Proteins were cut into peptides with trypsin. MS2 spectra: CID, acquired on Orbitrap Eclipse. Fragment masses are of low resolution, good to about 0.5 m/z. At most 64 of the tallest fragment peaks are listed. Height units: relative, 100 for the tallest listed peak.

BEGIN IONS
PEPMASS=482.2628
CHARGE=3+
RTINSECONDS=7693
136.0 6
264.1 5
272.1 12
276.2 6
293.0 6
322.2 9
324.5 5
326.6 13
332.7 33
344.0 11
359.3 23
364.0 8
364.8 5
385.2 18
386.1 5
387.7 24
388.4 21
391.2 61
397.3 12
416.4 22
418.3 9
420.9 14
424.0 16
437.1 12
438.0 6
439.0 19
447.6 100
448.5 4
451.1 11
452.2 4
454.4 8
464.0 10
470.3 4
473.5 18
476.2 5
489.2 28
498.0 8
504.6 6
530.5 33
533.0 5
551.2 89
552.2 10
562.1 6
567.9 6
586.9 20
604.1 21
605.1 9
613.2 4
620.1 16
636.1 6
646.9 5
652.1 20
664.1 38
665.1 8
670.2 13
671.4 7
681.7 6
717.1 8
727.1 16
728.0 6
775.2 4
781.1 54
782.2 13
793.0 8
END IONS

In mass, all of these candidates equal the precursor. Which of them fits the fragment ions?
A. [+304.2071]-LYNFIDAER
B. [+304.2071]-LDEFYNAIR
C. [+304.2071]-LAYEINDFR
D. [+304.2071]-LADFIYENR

Answer: C

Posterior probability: 99%
What each peak is: 447.6 -> b5++; 551.2 -> y4; 391.2 -> b4++; 781.1 -> b4; 664.1 -> y5; 332.7 -> y5++; 489.2 -> b2; 652.1 -> b3; 782.2 -> b4 isotope; 397.3 -> y6++; 437.1 -> y3; 552.2 -> y4 isotope; 418.3 -> b1; 322.2 -> y2; 793.0 -> y6; 665.1 -> y5 isotope; 562.1 -> b7++; 136.0 -> imm. Y; 504.6 -> b6++; 476.2 -> p-H2O+++; 775.2 -> y6-H2O